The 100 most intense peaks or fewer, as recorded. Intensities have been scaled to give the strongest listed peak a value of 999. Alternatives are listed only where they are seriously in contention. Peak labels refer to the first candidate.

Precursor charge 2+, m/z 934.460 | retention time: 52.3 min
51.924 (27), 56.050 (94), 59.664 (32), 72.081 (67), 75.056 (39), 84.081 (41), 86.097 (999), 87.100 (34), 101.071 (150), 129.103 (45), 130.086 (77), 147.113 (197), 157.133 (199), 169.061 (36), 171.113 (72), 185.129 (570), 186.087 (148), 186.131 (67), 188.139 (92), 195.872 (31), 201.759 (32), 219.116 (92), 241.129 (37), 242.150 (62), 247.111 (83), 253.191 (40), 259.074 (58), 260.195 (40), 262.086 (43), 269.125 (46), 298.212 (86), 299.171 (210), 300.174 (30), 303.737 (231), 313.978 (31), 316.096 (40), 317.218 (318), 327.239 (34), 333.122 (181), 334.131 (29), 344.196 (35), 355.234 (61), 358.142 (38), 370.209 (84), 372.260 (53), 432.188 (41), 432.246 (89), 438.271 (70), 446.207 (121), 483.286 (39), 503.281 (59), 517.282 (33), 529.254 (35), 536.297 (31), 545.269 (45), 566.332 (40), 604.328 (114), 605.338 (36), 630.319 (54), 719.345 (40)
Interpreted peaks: 147.113 is y1; 260.195 is y2; 317.218 is y3; 432.246 is y4; 503.281 is y5; 604.328 is y6; 719.345 is y7; 185.129 is b2; 298.212 is b3; 355.234 is b4; 483.286 is b5; 630.319 is b6; 129.103 is y1-H2O; 130.086 is y1-NH3; 566.332 is b6-CH4SO; 157.133 is a2; 327.239 is a4; 171.113 is int LG; 186.087 is int GQ; 219.116 is int M[Oxidation]V-CO; 242.150 is int ALG; 247.111 is int M[Oxidation]V; 299.171 is int LGQ; 333.122 is int GQM[Oxidation]; 370.209 is int ALGQ; 432.188 is int GQM[Oxidation]V; 446.207 is int LGQM[Oxidation]; 72.081 is imm V; 84.081 is imm K-NH3; 86.097 is imm L/I; 101.071 is imm Q; 87.100 is imm L/I isotope; 186.131 is b2 isotope; 300.174 is int LGQ isotope
Best candidate: LALGQM[Oxidation]VSGFEDTADGIK (near certain)
Molecular formula: C80H130N20O29S
Matched intensity: 78%
Bond coverage: 12 of 17
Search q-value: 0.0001
Order not shown by the fragments: L1-A2, V7-E11

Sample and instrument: The sample comes from Fructobacillus tropaeoli. The sample: strain: CRL 2034; material: cell-free extract; medium: MRSf; time: 24 h growth; extract: size-exclusion chromatography selenium peak fraction, trypsin digest. Enzyme used for proteolysis: trypsin. Mass spectrometer: Q Exactive HF. Fragmentation method: HCD.